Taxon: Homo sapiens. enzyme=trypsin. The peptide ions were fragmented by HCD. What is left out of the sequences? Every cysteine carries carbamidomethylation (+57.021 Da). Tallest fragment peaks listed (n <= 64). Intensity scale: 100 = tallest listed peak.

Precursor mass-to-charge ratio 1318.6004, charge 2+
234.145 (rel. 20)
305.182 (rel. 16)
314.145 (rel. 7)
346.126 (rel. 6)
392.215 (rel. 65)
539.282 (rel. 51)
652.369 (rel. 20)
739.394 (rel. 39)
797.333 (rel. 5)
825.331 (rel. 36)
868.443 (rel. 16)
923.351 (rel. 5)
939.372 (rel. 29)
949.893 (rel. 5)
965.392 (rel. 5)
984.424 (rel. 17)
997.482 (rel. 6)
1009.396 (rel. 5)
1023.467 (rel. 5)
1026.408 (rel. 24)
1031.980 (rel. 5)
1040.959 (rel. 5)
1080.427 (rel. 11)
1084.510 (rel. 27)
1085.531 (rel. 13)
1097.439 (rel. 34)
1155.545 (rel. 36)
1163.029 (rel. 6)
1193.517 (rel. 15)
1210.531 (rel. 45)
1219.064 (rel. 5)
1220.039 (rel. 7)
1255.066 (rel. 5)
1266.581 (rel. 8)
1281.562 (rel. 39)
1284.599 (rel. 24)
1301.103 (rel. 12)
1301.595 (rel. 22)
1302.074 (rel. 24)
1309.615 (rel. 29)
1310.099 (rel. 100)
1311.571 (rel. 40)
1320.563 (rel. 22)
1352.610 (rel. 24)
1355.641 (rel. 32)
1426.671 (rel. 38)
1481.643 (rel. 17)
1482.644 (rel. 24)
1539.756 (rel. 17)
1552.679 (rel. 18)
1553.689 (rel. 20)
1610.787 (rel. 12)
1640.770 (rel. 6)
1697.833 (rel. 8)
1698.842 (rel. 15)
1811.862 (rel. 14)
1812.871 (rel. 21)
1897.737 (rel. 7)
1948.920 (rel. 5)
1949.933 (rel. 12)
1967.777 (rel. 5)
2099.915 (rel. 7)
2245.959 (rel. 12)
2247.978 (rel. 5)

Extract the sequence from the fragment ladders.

At charge 2+, a precursor m/z of 1318.6004 gives a neutral mass of 2635.186 Da.

y ions read from the C-terminal end; the starting point is water plus a proton (19.018):
y2 234.145: +215.127 = a gap (could be K + S, in either order)
y3 305.182: +71.037 = A
y4 392.215: +87.033 = S
y5 539.282: +147.067 = F
y6 652.369: +113.087 = L/I
y7 739.394: +87.025 = S
y8 868.443: +129.049 = E
y9 997.482: +129.039 = E
y10 1084.510: +87.028 = S
y11 1155.545: +71.035 = A
y12 1284.599: +129.054 = E
y13 1355.641: +71.042 = A
y14 1426.671: +71.030 = A
y15 1539.756: +113.085 = L/I
y16 1610.787: +71.031 = A
y17 1697.833: +87.046 = S
y18 1811.862: +114.029 = N
y19 1948.920: +137.058 = H
From the last y ion up to MH+: 687.27 = residues left unassigned

b ions, from the N-terminus, starting at a proton (1.007):
b(n) 314.145: +313.138 = residues left unassigned
b(n) 825.331: +511.186 = residues left unassigned
b(n) 939.372: +114.041 = N
b(n) 1026.408: +87.036 = S
b(n) 1097.439: +71.031 = A
b(n) 1210.531: +113.092 = L/I
b(n) 1281.562: +71.031 = A
b(n) 1352.610: +71.048 = A
b(n) 1481.643: +129.033 = E
b(n) 1552.679: +71.036 = A

From b 314.145, y 1948.920 and the neutral mass: 374.14 = residues left unassigned

The steps fix (313.138 Da)(374.14 Da)HNSALAAEASEESLFSA(215.127 Da), where a mass stands for residues that they leave open. I and L are not distinguished.

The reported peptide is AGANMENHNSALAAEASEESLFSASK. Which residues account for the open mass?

AGAN accounts for the 313.138 gap (calc. 313.139).
MEN accounts for the 374.14 gap (calc. 374.126).
SK accounts for the 215.127 gap (calc. 215.127).
Peptide mass: 2635.182 Da (calculated).

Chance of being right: 99%
Marked peaks: y(2) 234.15; y(3) 305.18; y(4) 392.22; y(5) 539.28; y(6) 652.37; y(7) 739.39; y(8) 868.44; y(9) 997.48; y(10) 1084.51; y(11) 1155.55; y(12) 1284.60; y(13) 1355.64; y(14) 1426.67; y(15) 1539.76; y(16) 1610.79; y(17) 1697.83; y(18) 1811.86; y(19) 1948.92; y(20)^2 1031.98; y(23)^2 1219.06; b(4) 314.15; b(8) 825.33; b(9) 939.37; b(10) 1026.41; b(11) 1097.44; b(12) 1210.53; b(13) 1281.56; b(14) 1352.61; b(15) 1481.64; b(16) 1552.68; y(12)-18 1266.58; y(20)-17^2 1023.47; b(11)-17 1080.43; b(12)-17 1193.52; b(20)-17 1967.78; b(21)-17^2 1040.96; a(8) 797.33; parent-17^2 1310.10; int SEE 346.13; b(15) iso1 1482.64; b(16) iso1 1553.69; y(17) iso1 1698.84; y(18) iso1 1812.87; y(19) iso1 1949.93